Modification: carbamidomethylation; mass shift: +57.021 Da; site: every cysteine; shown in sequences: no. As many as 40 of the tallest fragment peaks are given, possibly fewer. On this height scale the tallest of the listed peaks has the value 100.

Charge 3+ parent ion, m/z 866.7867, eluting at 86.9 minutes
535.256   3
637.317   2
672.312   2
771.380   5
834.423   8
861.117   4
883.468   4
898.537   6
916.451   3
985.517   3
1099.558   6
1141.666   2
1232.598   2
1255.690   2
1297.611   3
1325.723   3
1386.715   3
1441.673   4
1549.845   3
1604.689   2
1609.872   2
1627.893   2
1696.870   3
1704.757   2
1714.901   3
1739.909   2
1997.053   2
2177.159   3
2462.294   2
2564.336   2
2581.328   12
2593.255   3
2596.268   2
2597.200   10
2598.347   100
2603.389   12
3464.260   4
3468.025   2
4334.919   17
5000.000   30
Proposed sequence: HNGINGQLPNLDLINTIVHLCDK, probability 0.90
Modified residues: only the fixed ones; Formula: C112H184N34O35S; Monoisotopic mass: 2597.3384 Da; Precursor error: -0.1 ppm; Explained intensity: 52%; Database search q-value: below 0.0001; Stretches of unproven order: H1-L8, P9-D12, C21-K23
Assigned peaks:
535.256   3 (y(4))
637.317   2 (b(12)^2+)
672.312   2 (y(5))
771.380   5 (y(6))
834.423   8 (b(8))
861.117   4 (p-17^3+)
883.468   4 (none)
898.537   6 (none)
916.451   3 (none)
985.517   3 (y(8))
1099.558   6 (y(9))
1141.666   2 (none)
1232.598   2 (none)
1255.690   2 (none)
1297.611   3 (none)
1325.723   3 (y(11))
1386.715   3 (b(13))
1441.673   4 (none)
1549.845   3 (none)
1604.689   2 (none)
1609.872   2 (none)
1627.893   2 (none)
1696.870   3 (b(16)-18)
1704.757   2 (none)
1714.901   3 (b(16))
1739.909   2 (none)
1997.053   2 (none)
2177.159   3 (b(20))
2462.294   2 (none)
2564.336   2 (none)
2581.328   12 (none)
2593.255   3 (none)
2596.268   2 (none)
2597.200   10 (none)
2598.347   100 (p)
2603.389   12 (none)
3464.260   4 (none)
3468.025   2 (none)
4334.919   17 (none)
5000.000   30 (none)

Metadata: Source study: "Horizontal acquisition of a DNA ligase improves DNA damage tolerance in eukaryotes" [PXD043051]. Organism of origin: Adineta vaga. Soluble protein extraction by Dounce lysis, dialysis, FASP tryptic digestion, nanoUHPLC (C18 25 cm) on timsTOF Pro (Bruker) nanoLC-MS/MS. Sample conditions: material: whole animal soluble protein extract. Peptides were generated by digestion with trypsin. MS instrument: timsTOF Pro.